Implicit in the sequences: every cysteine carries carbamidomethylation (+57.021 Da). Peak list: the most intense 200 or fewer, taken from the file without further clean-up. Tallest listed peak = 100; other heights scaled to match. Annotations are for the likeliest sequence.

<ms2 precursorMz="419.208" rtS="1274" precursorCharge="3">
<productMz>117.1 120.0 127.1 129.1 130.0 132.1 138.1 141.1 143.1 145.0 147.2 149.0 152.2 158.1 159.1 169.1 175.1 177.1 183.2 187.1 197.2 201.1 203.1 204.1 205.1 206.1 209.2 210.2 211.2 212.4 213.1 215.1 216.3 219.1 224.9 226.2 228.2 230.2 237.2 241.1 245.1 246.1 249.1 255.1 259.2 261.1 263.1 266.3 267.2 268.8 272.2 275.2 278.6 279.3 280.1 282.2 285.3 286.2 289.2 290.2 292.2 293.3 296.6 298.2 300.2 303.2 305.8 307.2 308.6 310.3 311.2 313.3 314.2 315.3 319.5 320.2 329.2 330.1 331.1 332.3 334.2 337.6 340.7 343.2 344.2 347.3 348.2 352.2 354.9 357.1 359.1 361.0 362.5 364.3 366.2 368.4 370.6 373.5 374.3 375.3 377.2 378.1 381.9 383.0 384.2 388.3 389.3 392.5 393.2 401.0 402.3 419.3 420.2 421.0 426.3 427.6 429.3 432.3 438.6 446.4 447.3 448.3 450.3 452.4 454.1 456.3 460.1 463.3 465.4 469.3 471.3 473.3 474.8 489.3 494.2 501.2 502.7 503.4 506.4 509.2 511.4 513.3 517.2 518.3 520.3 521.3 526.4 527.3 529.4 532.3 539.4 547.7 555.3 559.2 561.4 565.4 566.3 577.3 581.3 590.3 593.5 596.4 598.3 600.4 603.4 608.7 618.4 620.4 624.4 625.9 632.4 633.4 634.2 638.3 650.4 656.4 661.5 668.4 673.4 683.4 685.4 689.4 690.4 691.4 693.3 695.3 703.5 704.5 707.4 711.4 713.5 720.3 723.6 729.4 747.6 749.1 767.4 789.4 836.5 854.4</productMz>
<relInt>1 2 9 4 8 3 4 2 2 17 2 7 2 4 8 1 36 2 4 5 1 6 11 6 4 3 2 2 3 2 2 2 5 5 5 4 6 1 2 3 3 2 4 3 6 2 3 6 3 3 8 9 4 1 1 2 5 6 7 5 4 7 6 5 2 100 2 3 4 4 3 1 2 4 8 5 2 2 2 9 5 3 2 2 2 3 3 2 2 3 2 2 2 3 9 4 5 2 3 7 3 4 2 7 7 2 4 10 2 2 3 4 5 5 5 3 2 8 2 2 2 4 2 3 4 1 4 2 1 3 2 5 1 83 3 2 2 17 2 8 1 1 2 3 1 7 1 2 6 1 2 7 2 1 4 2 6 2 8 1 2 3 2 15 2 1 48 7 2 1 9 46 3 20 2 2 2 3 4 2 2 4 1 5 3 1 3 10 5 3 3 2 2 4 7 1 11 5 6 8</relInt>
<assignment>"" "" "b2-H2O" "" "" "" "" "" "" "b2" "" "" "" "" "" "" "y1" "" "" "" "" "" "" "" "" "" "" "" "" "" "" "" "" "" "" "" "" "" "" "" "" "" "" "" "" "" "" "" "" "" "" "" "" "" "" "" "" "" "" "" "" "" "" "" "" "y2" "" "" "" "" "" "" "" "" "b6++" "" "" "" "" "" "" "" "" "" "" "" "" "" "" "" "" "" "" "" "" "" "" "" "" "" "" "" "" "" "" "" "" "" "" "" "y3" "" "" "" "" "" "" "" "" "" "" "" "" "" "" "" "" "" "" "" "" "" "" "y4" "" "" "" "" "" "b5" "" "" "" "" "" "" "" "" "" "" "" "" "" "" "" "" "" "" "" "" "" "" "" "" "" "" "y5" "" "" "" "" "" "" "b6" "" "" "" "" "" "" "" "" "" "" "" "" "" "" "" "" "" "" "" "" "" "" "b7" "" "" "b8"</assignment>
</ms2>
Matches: {"GSQHVEESVQR": "confident"}
Formula: C50H82N18O20
Matched intensity: 33%
Precursor neutral mass: 1254.602 Da

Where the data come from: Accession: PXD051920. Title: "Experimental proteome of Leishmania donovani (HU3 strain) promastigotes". Sample from Leishmania donovani. Experimental condition: strain: HU3; material: promastigote cells; time: mid-logarithmic growth phase; medium: RPMI with 10% fetal bovine serum and hemin. Protease: trypsin. Instrument for these spectra: LTQ Orbitrap Velos. Fragments were measured at unit resolution, so match them within 0.5 m/z.